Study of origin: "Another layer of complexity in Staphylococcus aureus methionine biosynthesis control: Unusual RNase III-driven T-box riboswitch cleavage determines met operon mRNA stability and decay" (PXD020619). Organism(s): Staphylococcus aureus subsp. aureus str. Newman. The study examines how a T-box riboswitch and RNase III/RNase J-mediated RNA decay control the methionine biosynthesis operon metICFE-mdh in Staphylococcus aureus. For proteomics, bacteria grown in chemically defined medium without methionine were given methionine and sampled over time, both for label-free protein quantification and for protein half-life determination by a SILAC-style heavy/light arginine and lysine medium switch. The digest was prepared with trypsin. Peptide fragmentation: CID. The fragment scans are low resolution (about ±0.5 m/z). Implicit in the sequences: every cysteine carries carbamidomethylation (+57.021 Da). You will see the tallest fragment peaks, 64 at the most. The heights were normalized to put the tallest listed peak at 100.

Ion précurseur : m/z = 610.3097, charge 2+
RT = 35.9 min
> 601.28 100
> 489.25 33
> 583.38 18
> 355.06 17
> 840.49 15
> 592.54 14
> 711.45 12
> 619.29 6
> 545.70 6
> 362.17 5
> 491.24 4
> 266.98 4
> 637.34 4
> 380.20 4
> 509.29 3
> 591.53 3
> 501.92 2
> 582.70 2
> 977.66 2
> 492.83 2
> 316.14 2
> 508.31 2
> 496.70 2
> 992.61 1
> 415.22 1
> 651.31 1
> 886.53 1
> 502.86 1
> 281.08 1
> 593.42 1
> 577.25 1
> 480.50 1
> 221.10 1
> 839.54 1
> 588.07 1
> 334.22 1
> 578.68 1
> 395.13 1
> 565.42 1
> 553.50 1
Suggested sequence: EIHEQPAVMR[Label:13C(6)15N(4)] (near certain, 99%)
Calculated monoisotopic mass: 1218.6055 Da
Backbone bonds with an ion: 5 of 9
Source protein: Glutamine--fructose-6-phosphate aminotransferase [isomerizing] (glmS, P64227)
Residues: 256-265
Species: Staphylococcus aureus
Assignments:
- y5, 583.38
- y6, 711.45
- y7, 840.49
- y8, 977.66
- y8^2+, 489.25
- y9^2+, 545.70
- b3, 380.20
- b4, 509.29
- b5, 637.34
- b3-H2O, 362.17
- b4-H2O, 491.24
- b5-H2O, 619.29
- prec-H2O^2+, 601.28